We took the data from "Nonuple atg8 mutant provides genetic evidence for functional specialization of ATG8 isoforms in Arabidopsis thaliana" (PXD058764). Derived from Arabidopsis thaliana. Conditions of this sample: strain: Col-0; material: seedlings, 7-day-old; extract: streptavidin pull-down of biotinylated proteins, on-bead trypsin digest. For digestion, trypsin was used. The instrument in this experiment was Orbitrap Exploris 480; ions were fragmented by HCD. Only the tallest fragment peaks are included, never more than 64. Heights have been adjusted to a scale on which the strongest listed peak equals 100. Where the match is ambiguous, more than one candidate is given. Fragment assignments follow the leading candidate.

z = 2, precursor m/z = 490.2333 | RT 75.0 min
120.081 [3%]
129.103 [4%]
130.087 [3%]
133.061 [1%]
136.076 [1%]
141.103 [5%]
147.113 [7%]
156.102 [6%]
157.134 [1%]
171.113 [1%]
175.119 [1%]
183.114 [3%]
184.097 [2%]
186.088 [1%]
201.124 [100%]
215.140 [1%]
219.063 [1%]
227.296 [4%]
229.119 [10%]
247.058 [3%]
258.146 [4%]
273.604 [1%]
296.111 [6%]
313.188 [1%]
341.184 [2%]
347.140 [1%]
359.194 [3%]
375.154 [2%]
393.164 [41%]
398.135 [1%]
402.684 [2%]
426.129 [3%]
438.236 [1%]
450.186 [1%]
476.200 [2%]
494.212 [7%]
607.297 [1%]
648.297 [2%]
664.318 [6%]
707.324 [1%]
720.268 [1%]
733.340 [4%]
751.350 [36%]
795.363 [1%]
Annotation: 147.113 = y1 +K; 296.111 = y2 +C[Methylthio]; 393.164 = y3 +P; 494.212 = y4 +T; 607.297 = y5 +L; 664.318 = y6 +G; 751.350 = y7 +S; 229.119 = b2 +DI; 129.103 = y1-H2O; 130.087 = y1-NH3; 375.154 = y3-H2O; 476.200 = y4-H2O; 733.340 = y7-H2O; 201.124 = a2; 171.113 = internal GL; 215.140 = internal LT; 219.063 = internal PC[Methylthio]-CO; 247.058 = internal PC[Methylthio]; 258.146 = internal ISG; 359.194 = internal SGLT
Putative peptide: DISGLTPC[Methylthio]K (near certain)
Modifications: methylthio (MMTS) blocking on C8 | Bonds covered: 7 of 8 | Neutral mass: 978.452 Da | Residues the ladder does not order: D1-I2